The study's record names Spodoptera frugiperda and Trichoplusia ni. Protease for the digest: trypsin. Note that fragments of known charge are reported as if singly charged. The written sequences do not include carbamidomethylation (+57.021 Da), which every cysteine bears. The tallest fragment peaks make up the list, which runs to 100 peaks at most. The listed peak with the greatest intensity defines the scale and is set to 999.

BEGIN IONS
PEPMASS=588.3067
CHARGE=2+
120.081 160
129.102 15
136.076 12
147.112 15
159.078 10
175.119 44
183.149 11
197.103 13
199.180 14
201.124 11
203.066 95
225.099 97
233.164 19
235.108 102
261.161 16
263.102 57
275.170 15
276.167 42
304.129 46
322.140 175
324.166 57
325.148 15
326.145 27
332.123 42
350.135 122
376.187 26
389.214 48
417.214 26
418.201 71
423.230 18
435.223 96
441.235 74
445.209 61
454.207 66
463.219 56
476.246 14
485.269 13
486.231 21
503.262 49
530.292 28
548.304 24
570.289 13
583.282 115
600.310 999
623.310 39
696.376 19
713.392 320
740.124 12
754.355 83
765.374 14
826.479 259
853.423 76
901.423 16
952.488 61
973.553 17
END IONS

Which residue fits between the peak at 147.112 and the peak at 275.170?
The spacing of 128.058 matches glutamine (Q), whose residue mass is 128.059.

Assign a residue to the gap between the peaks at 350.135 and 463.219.
For a gap of 113.084, the match is leucine or isoleucine (L/I), with residue mass 113.084.

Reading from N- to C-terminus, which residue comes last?
K, lysine.

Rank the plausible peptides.
SN[+0.9840]FLLPNNQK
Reliability: very high, 98%
Other candidates: none close

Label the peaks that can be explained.
120.081	imm(F)
129.102	y1-18
147.112	y1
203.066	b2
233.164	int FL-28
235.108	int N[+0.9840]F-28
261.161	int FL
263.102	int N[+0.9840]F
275.170	y2
322.140	a3
326.145	int PNN
332.123	b3-18
350.135	b3
376.187	int N[+0.9840]FL
389.214	y3
435.223	a4
445.209	b4-18
454.207	int PNNQ
463.219	b4
486.231	y4-17
503.262	y4
583.282	y5-17
600.310	y5
696.376	y6-17
713.392	y6
826.479	y7
973.553	y8